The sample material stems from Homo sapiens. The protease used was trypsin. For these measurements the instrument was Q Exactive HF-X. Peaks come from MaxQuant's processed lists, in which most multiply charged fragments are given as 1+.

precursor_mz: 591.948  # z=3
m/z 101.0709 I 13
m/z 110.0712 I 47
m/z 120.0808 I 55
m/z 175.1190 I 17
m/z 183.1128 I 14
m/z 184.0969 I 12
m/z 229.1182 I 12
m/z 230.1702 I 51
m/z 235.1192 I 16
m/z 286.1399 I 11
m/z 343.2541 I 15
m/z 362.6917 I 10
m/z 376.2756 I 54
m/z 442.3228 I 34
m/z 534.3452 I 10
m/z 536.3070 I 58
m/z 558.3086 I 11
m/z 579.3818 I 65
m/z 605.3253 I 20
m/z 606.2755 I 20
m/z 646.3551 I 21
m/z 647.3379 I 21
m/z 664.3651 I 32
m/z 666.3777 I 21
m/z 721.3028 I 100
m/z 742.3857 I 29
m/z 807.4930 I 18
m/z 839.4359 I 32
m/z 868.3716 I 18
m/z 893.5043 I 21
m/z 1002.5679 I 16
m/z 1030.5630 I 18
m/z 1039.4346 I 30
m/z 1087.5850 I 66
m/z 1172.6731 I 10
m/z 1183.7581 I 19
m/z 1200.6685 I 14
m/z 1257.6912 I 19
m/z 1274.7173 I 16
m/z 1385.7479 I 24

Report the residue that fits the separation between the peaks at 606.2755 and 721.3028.
Observed 115.0273, residue mass 115.0269, matched to aspartate (D).

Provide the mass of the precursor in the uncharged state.
Result 1772.822 Da; calc: (m/z − 1.00728) × 3.

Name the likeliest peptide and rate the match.
* [TMT6plex]-C[Carbamidomethyl]TDDFNGAQC[Carbamidomethyl]K[TMT6plex] 99%

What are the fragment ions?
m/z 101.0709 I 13 imm(Q)
m/z 110.0712 I 47 ?
m/z 120.0808 I 55 imm(F)
m/z 175.1190 I 17 ?
m/z 183.1128 I 14 ?
m/z 184.0969 I 12 ?
m/z 229.1182 I 12 ?
m/z 230.1702 I 51 cleaved tag
m/z 235.1192 I 16 ?
m/z 286.1399 I 11 ?
m/z 343.2541 I 15 ?
m/z 362.6917 I 10 ?
m/z 376.2756 I 54 y1
m/z 442.3228 I 34 ?
m/z 534.3452 I 10 ?
m/z 536.3070 I 58 y2
m/z 558.3086 I 11 ?
m/z 579.3818 I 65 ?
m/z 605.3253 I 20 ?
m/z 606.2755 I 20 b3
m/z 646.3551 I 21 y3-H2O
m/z 647.3379 I 21 y3-NH3
m/z 664.3651 I 32 y3
m/z 666.3777 I 21 ?
m/z 721.3028 I 100 b4
m/z 742.3857 I 29 ?
m/z 807.4930 I 18 ?
m/z 839.4359 I 32 ?
m/z 868.3716 I 18 b5
m/z 893.5043 I 21 ?
m/z 1002.5679 I 16 ?
m/z 1030.5630 I 18 ?
m/z 1039.4346 I 30 b7
m/z 1087.5850 I 66 ?
m/z 1172.6731 I 10 ?
m/z 1183.7581 I 19 ?
m/z 1200.6685 I 14 ?
m/z 1257.6912 I 19 ?
m/z 1274.7173 I 16 ?
m/z 1385.7479 I 24 ?

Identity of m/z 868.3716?
m/z: 868.3716 | Ion: b5 | Description: the first 5 residues (CTDDF), charge 1+

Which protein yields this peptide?
26S proteasome regulatory subunit 6A (PSMC3, P17980), residues 387 to 397.

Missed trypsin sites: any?
None were missed.

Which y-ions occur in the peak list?
y1, y2 and y3.